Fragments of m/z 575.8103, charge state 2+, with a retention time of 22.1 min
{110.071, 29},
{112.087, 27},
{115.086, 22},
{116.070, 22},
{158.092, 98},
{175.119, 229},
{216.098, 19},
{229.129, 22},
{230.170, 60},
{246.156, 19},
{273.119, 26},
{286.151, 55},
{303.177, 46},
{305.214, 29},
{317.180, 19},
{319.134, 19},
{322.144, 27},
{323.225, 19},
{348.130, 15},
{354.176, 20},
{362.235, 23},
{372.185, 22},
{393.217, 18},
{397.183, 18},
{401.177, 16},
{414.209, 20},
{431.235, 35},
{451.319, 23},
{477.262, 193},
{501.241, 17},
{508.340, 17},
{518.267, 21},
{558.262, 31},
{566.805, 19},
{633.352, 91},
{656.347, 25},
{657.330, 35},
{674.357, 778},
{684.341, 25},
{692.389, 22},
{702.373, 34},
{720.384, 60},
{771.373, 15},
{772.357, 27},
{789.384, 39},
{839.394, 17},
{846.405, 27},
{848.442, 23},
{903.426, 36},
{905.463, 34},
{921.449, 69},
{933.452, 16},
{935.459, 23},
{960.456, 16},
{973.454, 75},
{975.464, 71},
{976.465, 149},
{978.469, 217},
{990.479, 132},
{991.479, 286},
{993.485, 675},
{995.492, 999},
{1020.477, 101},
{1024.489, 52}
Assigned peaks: 175.119 [y1 +R], 246.156 [y2 +A], 303.177 [y3 +G], 431.235 [y4 +Q], 518.267 [y5 +S], 674.357 [y7 +VG], 789.384 [y8 +D], 362.235 [b1 +[TMTpro]-G], 477.262 [b2 +D], 633.352 [b4 +VG], 720.384 [b5 +S], 848.442 [b6 +Q], 905.463 [b7 +G], 158.092 [y1-NH3], 229.129 [y2-NH3], 286.151 [y3-NH3], 414.209 [y4-NH3], 501.241 [y5-NH3], 558.262 [y6-NH3], 656.347 [y7-H2O], 657.330 [y7-NH3], 771.373 [y8-H2O], 772.357 [y8-NH3], 702.373 [b5-H2O], 692.389 [a5], 566.805 [precursor-H2O^2+], 273.119 [internal GSQ], 372.185 [internal VGSQ], 112.087 [immonium R-NH3], 305.214 [whole tag]
Peptide matches: {"[TMTpro]-GDVGSQGAR": "99%"}
Molecular formula: C40[13C]7H80N14[15N]2O17; Theoretical neutral mass: 1149.6063 Da; Matched intensity: 39%; Cleavages seen: 7 of 8; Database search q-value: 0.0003; Source protein: Collagen alpha-2(IX) chain (Col9a2, Q07643); Species: Mus musculus

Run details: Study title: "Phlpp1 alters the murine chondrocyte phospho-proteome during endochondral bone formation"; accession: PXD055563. Sample organism: Mus musculus. Sample details: material: chondrocytes; extract: total protein (unenriched); fraction: 02. Cleaved with trypsin. These spectra were measured on Orbitrap Fusion Lumos.